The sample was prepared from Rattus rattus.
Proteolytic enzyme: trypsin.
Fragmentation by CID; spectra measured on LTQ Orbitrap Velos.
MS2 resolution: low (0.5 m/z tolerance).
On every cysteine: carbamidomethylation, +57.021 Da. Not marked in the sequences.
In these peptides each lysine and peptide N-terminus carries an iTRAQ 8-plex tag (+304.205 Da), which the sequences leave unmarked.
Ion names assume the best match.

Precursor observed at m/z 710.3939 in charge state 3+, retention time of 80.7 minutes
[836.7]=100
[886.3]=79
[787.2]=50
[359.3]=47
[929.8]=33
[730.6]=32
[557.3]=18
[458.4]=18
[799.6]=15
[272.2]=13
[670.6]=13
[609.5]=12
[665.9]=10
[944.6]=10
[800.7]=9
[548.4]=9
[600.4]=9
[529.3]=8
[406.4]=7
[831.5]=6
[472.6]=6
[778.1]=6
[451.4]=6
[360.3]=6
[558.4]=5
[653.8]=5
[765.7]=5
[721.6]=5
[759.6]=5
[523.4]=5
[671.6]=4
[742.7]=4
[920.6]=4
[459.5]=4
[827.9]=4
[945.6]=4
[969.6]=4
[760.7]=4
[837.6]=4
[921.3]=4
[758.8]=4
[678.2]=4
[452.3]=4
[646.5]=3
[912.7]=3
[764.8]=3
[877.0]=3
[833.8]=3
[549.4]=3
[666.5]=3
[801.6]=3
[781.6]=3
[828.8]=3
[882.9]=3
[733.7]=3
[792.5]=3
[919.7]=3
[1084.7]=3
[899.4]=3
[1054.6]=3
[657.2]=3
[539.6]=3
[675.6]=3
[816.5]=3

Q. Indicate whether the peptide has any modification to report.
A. None to report.

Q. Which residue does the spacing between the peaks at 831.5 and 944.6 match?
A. Gap of 113.1 observed, consistent with residue mass 113.1 for leucine or isoleucine (L/I).

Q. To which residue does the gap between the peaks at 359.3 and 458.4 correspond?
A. The spacing of 99.1 matches valine (V), whose residue mass is 99.1.

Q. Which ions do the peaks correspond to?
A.
272.2,y2+
359.3,y3+
458.4,y4+
557.3,y5+
670.6,y6+
799.6,y7+
912.7,y8+
969.6,y9+
1084.7,y10+
406.4,b1+
831.5,b5+
944.6,b6+
609.5,b9++
665.9,b10++
730.6,b11++
787.2,b12++
836.7,b13++
886.3,b14++
929.8,b15++
781.6,y7-H2O+
600.4,b9-H2O++
360.3,y3+ isotope
459.5,y4+ isotope
558.4,y5+ isotope
671.6,y6+ isotope
800.7,y7+ isotope
945.6,b6+ isotope

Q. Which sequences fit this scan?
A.
1) TPQEAITDGLEIVVSPR, secure

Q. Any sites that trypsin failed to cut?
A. None were missed.

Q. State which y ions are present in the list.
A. y2, y3, y4, y5, y6, y7, y8, y9 and y10.

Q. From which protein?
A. E3 ubiquitin-protein ligase RING2 (Rnf2, Q4KLY4, Rattus norvegicus), residues 27 to 43.